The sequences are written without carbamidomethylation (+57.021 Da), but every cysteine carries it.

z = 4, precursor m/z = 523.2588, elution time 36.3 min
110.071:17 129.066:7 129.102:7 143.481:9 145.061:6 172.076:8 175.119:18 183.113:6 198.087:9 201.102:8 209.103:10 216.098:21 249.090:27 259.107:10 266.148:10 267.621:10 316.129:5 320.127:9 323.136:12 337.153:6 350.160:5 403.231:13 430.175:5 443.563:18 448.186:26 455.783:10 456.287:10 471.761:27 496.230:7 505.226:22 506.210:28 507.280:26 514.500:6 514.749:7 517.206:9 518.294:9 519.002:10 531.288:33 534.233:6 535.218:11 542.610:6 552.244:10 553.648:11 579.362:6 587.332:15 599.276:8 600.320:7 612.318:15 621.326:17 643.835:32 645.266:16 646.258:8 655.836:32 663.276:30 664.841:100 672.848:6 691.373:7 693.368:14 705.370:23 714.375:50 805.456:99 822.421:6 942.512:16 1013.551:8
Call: not identified
Measured neutral mass: 2089.006 Da

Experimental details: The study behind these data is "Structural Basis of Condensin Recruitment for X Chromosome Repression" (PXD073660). Sample origin: Caenorhabditis elegans. enzyme=trypsin. Run on Orbitrap Ascend.